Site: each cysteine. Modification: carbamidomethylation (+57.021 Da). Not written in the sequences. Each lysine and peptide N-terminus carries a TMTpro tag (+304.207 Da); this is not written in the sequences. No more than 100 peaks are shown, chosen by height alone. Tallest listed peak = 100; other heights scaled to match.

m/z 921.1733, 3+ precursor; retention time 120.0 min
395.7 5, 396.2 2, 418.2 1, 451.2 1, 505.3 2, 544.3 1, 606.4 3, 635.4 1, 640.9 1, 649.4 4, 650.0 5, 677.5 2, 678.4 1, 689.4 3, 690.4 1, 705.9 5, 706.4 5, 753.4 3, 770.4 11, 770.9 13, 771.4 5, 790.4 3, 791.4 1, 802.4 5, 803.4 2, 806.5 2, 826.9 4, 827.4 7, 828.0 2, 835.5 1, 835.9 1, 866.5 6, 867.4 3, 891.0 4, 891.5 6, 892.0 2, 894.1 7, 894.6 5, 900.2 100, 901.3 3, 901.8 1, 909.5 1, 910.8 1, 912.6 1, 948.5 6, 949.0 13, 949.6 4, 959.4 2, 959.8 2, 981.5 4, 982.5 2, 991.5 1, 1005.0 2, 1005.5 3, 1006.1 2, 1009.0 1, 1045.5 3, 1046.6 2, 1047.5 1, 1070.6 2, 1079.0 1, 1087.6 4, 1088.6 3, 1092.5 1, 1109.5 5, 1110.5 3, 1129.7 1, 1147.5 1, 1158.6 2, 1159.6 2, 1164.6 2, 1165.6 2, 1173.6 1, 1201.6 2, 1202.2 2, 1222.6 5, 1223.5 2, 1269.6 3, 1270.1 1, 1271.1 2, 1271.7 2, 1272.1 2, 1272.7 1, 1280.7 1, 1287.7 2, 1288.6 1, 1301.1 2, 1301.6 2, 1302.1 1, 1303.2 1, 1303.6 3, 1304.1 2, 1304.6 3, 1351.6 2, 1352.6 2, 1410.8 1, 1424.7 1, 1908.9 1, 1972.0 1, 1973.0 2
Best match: TLRDPSLPLLELQDIM(+15.99)TSVSGR
Match probability: 99%
PTMs: oxidation on M16 | Formula: C113[13C]7H206N30[15N]2O39S | Mass error: -1.3 ppm | Matched intensity: 28% | Cleavages seen: 11 of 21 | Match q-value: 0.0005
Annotation: b(4)++ at 395.7 | y(6) at 606.4 | b(9)++ at 649.4 | b(10)++ at 705.9 | y(7) at 753.4 | b(11)++ at 770.9 | b(4) at 790.4 | b(4) M+1 at 791.4 | b(12)++ at 826.9 | y(8) at 866.5 | y(8) M+1 at 867.4 | b(13)++ at 891.0 | y(16)++ at 894.6 | b(14)++ at 949.0 | y(9) at 981.5 | y(9) M+1 at 982.5 | b(7) at 1087.6 | b(7) M+1 at 1088.6 | y(10) at 1109.5 | y(10) M+1 at 1110.5 | y(11) at 1222.6 | y(11) M+1 at 1223.5 | y(12) at 1351.6 | y(12) M+1 at 1352.6

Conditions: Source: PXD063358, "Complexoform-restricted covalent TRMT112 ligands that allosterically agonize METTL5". Organism: Homo sapiens. Experimental condition: strain: Ramos; material: cells; extract: streptavidin enrichment of probe-labelled proteins (protein-directed ABPP); method: TMT multiplex, MS3, Orbitrap; multiplexed conditions: DMSO or competitors FWG-1A, FWG-1B, FWG-2A, FWG-2B (50 µM, 3 h) followed by alkyne probes FWG-3A, FWG-3B, FWG-4A, FWG-4B (10 µM, 1 h); fraction: 08. Protein cleavage by trypsin. Spectra were acquired by CID fragmentation. Low-resolution MS/MS; allow 0.5 m/z on fragment masses.